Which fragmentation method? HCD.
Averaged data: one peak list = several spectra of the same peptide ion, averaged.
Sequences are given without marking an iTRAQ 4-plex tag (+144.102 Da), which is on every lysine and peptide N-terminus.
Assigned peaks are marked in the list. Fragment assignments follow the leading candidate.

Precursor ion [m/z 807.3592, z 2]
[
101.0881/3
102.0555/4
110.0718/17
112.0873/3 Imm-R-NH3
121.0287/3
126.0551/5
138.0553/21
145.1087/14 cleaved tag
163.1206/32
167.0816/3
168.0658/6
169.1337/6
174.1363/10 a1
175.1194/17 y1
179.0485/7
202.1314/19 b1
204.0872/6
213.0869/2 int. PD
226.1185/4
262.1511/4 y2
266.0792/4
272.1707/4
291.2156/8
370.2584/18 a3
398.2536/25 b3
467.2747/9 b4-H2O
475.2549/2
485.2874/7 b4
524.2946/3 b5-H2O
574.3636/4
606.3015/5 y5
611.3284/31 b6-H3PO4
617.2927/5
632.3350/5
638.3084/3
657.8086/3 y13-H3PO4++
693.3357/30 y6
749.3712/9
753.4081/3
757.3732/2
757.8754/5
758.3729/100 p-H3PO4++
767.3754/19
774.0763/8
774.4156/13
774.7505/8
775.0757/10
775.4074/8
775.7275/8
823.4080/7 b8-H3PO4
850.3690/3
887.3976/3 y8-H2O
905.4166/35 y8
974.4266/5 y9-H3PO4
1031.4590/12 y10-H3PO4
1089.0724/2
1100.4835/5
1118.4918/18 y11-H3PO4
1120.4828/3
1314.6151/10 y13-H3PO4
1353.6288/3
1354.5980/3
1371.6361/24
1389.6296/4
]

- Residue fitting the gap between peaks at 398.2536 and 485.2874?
  The match is serine (S): gap 87.0338, residue mass 87.0320.

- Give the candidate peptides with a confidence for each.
  1. GPVSGS[+79.9663]PDSMNVSR (confident)

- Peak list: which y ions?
  y1, y2, y5, y6 and y8.

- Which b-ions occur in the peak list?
  b1, b3 and b4.

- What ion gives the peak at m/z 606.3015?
  m/z 606.3015 is assigned as y5, that is, the last 5 residues (MNVSR), charge 1+.